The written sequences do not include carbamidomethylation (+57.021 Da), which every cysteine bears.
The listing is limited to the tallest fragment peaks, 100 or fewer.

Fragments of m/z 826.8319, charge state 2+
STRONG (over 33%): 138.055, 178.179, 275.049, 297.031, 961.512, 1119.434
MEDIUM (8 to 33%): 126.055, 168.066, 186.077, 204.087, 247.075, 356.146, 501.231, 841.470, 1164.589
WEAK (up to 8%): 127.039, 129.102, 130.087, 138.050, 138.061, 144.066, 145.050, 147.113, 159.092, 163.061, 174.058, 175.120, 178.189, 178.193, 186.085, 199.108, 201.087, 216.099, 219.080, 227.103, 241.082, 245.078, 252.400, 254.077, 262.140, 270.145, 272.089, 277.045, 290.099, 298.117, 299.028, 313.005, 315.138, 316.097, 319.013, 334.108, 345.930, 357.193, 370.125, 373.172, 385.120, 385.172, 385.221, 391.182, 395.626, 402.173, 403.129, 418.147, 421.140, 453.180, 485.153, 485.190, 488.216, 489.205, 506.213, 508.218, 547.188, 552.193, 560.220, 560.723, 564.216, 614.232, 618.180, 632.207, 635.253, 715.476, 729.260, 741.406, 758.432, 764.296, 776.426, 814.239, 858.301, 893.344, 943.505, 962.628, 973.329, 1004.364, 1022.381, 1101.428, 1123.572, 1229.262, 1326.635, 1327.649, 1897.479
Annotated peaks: 147.113 y1; 262.140 y2; 391.182 y3; 506.213 y4; 635.253 y5; 764.296 y6; 893.344 y7; 1022.381 y8; 1119.434 y9; 560.220 y9++; 247.075 b2; 334.108 b3; 421.140 b4; 129.102 y1-H2O; 130.087 y1-NH3; 373.172 y3-H2O; 1004.364 y8-H2O; 1101.428 y9-H2O; 316.097 b3-H2O; 403.129 b4-H2O; 219.080 a2
Interpretation: MDSSLPEEEEDEDK (prob. 0.90)
Mods: none | Elemental formula: C65H101N15O33S | Monoisotopic mass: 1651.6407 Da | Error: +5.2 ppm | Backbone bonds with an ion: 12 of 13 | Measured neutral mass: 1651.649 Da | Order not fixed by the main ion series: M1-D2

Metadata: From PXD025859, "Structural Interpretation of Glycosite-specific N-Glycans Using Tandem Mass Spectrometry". Experimental condition: organism: Mus musculus; material: brain; treatment: fucosidase. Cleavage enzyme: trypsin. Tandem mass spectra were obtained on Orbitrap Fusion Lumos by means of HCD fragmentation.